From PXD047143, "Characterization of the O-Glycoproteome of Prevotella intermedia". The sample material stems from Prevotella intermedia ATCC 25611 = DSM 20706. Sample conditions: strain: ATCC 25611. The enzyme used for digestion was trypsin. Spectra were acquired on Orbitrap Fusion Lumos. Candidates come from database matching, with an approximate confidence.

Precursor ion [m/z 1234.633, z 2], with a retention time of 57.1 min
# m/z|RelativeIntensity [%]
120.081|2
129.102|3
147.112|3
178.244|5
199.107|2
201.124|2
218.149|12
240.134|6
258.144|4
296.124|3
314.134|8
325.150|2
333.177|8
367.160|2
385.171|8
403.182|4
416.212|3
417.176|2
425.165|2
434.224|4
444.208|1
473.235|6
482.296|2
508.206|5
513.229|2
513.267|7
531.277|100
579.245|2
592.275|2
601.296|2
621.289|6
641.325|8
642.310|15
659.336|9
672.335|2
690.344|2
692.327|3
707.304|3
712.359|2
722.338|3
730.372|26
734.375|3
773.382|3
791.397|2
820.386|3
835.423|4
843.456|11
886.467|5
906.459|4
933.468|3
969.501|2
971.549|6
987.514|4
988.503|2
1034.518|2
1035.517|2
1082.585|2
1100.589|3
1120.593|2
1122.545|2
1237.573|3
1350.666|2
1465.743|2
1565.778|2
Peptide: GSIVDFATLTLIDC[Trioxidation]KIAQPTDAK
Conf.: 90%
Other possibilities: none close
PTMs: trioxidation on C14
Cleavages seen: 15 of 22
Measured neutral mass: 2467.251 Da
Order taken from the database: G1-I3, V4-A7, L9-L11
Peak annotations:
147.112,y1 +K
218.149,y2 +A
333.177,y3 +D
434.224,y4 +T
531.277,y5 +P
659.336,y6 +Q
730.372,y7 +A
843.456,y8 +I
971.549,y9 +K
1122.545,y10 +C[Trioxidation]
1237.573,y11 +D
1350.666,y12 +I
258.144,b3 +GSI
690.344,b7
791.397,b8 +T
969.501,b18²⁺
129.102,y1-H2O
201.124,y2-NH3
416.212,y4-H2O
513.267,y5-H2O
641.325,y6-H2O
642.310,y6-NH3
712.359,y7-H2O
240.134,b3-H2O
601.296,b6-H2O
672.335,b7-H2O
773.382,b8-H2O
886.467,b9-H2O
987.514,b10-H2O
1100.589,b11-H2O
199.107,int(PT)
296.124,int(PTD-H2O)
314.134,int(PTD)
385.171,int(PTDA)
508.206,int(IDC[Trioxidation]K)
120.081,imm(F)